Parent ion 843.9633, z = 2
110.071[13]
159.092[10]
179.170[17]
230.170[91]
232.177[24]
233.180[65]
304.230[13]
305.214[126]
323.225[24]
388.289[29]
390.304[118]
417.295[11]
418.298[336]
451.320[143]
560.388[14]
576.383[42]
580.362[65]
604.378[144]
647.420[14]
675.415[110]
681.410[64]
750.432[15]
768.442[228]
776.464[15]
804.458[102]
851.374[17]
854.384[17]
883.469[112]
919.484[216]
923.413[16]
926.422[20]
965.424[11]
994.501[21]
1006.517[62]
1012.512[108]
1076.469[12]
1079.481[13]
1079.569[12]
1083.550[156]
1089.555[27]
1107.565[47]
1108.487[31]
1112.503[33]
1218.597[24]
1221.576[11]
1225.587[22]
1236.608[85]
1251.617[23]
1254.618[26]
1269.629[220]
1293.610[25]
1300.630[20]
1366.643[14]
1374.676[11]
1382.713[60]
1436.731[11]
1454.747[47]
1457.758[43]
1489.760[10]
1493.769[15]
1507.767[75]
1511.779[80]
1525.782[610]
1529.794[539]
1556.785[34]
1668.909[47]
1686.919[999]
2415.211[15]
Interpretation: [+304.2071]-LWAEDSTEK[+304.2071]
Confidence: almost certain
Modifications: a TMTpro tag on the N-terminus and a TMTpro tag on K9; Elemental formula: C63[13C]14H121N13[15N]4O24; Monoisotopic mass: 1685.9121 Da; Bonds covered: 8 of 8; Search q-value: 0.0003; Protein: Protein phosphatase 1 regulatory subunit 12A (Ppp1r12a, Q10728); Location: 613-621; Organism: Rattus norvegicus; Order not shown by the fragments: none
Explained peaks: W immonium at 159.09, intact tag at 305.21, a1 at 390.30, b1 at 418.30, y1 at 451.32, a2 at 576.38, y2 at 580.36, b2 at 604.38, a3 at 647.42, b3 at 675.42, y3 at 681.41, y4-H2O at 750.43, y4 at 768.44, a4 at 776.46, b4 at 804.46, y5 at 883.47, b5 at 919.48, y6-H2O at 994.50, b6 at 1006.52, y6 at 1012.51, a7 at 1079.57, y7 at 1083.55, b7-H2O at 1089.56, b7 at 1107.57, b8-H2O at 1218.60, b8 at 1236.61, y8-H2O at 1251.62, y8 at 1269.63, prec at 1686.92

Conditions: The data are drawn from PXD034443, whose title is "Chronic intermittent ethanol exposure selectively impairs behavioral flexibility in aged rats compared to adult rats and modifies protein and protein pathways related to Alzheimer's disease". The sample analysed here came from Rattus norvegicus. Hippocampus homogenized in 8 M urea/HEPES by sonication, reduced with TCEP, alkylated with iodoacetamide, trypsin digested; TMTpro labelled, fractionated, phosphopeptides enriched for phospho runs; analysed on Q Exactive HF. Recorded for this sample: material: hippocampus; time: aged (70 weeks old at start); tmt mix: ethanol gavage and water gavage rats; fraction: 2. The protein sample was treated with trypsin for digestion. The instrument was Q Exactive HF.